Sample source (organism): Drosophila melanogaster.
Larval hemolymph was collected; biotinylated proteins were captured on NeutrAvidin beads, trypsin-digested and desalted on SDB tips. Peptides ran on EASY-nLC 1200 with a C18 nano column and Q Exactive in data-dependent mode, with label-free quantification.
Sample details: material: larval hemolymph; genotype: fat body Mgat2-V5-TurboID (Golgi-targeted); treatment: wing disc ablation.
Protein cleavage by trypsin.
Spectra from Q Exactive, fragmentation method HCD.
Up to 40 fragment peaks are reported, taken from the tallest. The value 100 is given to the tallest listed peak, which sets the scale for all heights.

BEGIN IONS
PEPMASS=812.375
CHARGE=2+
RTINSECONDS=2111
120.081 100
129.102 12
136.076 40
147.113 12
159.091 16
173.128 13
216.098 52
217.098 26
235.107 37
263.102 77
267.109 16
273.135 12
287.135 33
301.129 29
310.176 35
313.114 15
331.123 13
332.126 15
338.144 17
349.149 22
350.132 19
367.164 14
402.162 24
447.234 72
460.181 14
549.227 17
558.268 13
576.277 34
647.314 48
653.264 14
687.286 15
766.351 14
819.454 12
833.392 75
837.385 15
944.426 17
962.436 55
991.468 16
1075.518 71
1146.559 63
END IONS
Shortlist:
* FDSQALEWAEHYK (99%)
Calculated mass: 1622.7365 Da; Bond coverage: 11 of 12; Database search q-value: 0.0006; Source protein: Larval serum protein 2 (Lsp2, Q24388); Location: 171-183; Protein's organism: Drosophila melanogaster; Measured neutral mass: 1622.735 Da; Order not fixed by the main ion series: F1-D2
Peak annotations: 147.113 y1; 310.176 y2; 447.234 y3; 576.277 y4; 647.314 y5; 833.392 y6; 962.436 y7; 1075.518 y8; 1146.559 y9; 263.102 b2; 350.132 b3; 549.227 b5; 129.102 y1-H2O; 558.268 y4-H2O; 944.426 y7-H2O; 332.126 b3-H2O; 460.181 b4-H2O; 235.107 a2; 216.098 internal-SQ; 267.109 internal-EH; 273.135 internal-HY-CO; 287.135 internal-SQA; 301.129 internal-HY; 313.114 internal-DSQ-H2O; 331.123 internal-DSQ; 338.144 internal-AEH; 402.162 internal-DSQA; 120.081 Imm-F; 136.076 Imm-Y; 159.091 Imm-W